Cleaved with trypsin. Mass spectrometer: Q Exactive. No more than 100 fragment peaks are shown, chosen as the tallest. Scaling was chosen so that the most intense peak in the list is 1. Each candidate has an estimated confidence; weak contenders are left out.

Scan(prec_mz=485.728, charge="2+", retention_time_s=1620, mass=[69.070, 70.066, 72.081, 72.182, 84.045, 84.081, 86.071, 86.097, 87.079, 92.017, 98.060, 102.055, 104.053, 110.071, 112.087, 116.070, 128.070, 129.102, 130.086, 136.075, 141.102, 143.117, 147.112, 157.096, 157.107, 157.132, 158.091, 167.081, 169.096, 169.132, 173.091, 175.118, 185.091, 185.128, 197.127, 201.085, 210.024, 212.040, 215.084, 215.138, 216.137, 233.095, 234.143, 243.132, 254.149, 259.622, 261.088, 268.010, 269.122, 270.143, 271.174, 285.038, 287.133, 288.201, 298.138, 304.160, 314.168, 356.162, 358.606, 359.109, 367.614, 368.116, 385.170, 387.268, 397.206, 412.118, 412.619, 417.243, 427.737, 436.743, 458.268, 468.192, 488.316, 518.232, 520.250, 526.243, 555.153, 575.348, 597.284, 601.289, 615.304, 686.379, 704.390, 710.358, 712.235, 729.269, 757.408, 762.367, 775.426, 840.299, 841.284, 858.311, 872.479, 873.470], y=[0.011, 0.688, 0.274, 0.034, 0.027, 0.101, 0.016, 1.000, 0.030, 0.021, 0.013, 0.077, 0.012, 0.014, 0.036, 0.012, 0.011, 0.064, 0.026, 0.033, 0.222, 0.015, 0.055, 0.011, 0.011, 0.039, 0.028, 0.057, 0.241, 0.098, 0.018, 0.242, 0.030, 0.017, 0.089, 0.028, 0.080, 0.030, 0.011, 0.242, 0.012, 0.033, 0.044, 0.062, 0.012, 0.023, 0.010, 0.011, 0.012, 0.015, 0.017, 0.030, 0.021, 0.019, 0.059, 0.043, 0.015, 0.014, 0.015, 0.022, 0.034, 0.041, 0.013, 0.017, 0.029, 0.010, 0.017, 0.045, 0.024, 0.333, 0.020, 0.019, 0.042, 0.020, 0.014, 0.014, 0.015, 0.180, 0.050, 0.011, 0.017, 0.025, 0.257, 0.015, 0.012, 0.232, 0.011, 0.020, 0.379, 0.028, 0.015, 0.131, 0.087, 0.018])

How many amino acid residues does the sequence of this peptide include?
The peptide is 8 residues long.

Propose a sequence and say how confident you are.
EMIAEYSK
How sure: very high, 99%

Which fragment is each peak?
[(84.045, "E-H2O immonium"), (84.081, "K-NH3 immonium"), (86.097, "L/I immonium"), (102.055, "a(1)+"), (104.053, "M immonium"), (129.102, "y(1)-H2O+"), (130.086, "y(1)-NH3+"), (136.075, "Y immonium"), (147.112, "y(1)+"), (233.095, "a(2)+"), (234.143, "y(2)+"), (261.088, "b(2)+"), (314.168, "internal-IAE"), (356.162, "b(3)-H2O+"), (397.206, "y(3)+"), (526.243, "y(4)+"), (597.284, "y(5)+")]
Apparently also in the isolation window: VPAESTVLR/2 at m/z 486.28, with y(1)+ 175.118, b(2)+ 197.127, y(2)+ 288.201, y(3)+ 387.268, y(4)+ 488.316, y(5)+ 575.348, y(6)+ 704.390, y(7)+ 775.426, y(8)+ 872.479